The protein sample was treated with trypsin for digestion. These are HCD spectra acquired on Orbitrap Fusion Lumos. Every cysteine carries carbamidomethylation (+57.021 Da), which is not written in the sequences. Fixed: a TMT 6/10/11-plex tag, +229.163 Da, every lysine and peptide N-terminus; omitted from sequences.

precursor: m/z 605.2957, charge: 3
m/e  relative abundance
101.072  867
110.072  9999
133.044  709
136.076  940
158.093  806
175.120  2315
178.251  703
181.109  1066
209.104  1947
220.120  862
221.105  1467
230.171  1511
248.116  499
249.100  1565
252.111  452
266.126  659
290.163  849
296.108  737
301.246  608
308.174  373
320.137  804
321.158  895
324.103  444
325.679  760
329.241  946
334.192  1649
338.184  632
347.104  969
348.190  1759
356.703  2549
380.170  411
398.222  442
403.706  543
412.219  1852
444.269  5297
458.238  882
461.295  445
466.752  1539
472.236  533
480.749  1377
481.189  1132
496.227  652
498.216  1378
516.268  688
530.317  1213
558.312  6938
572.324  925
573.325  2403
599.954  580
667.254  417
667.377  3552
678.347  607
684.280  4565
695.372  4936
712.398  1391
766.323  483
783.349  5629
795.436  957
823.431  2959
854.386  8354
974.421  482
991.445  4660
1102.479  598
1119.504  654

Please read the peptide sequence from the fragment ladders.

The precursor, m/z 605.2957 with charge state 3+, has neutral mass 1812.865 Da.

y ladder, starting at 19.018 for water plus a proton, read from the C-terminus:
y1 175.120: +156.102 = R
y2 338.184: +163.064 = Y
y3 498.216: +160.032 = C(+57.02)
y 684.280: +186.064 = a gap that may be W, or A + D, or E + G (this step gives no order)
y 783.349: +99.069 = V
y 854.386: +71.037 = A
y 991.445: +137.059 = H
y 1119.504: +128.059 = Q
What is left from the last y ion to MH+: 694.37 = unidentified residues

The b ladder begins at 1.007 (a proton) and is read from the N-terminus:
b1 329.241: +328.234 = V with the terminal +229.16
b2 444.269: +115.028 = D
b3 558.312: +114.043 = N
b4 695.372: +137.060 = H
b5 823.431: +128.059 = Q

Reading, N- to C-terminus: VDNHQHAV<gap 186.064>CYR (unresolved stretches are given as masses).

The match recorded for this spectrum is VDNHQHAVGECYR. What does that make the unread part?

186.064: GE, 186.064 by calculation
Its calculated mass is 1812.853 Da, and the precursor gives 1812.865.

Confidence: 99%
Peak annotations: 175.120 [y1]; 338.184 [y2]; 498.216 [y3]; 684.280 [y5]; 783.349 [y6]; 854.386 [y7]; 991.445 [y8]; 496.227 [y8^2+]; 1119.504 [y9]; 329.241 [b1]; 444.269 [b2]; 558.312 [b3]; 695.372 [b4]; 348.190 [b4^2+]; 823.431 [b5]; 412.219 [b5^2+]; 480.749 [b6^2+]; 516.268 [b7^2+]; 158.093 [y1-NH3]; 321.158 [y2-NH3]; 481.189 [y3-NH3]; 667.254 [y5-NH3]; 766.323 [y6-NH3]; 974.421 [y8-NH3]; 1102.479 [y9-NH3]; 678.347 [b4-NH3]; 403.706 [b5-NH3^2+]; 472.236 [b6-NH3^2+]; 301.246 [a1]; 530.317 [a3]; 667.377 [a4]; 795.436 [a5]; 181.109 [internal-HA-CO]; 209.104 [internal-HA]; 252.111 [internal-NH]; 266.126 [internal-HQ]; 296.108 [internal-CY-CO]; 308.174 [internal-HAV]; 324.103 [internal-CY]; 347.104 [internal-GEC]; 380.170 [internal-NHQ]; 101.072 [Imm-Q]; 110.072 [Imm-H]; 133.044 [Imm-C(cam)]; 136.076 [Imm-Y]; 230.171 [whole tag]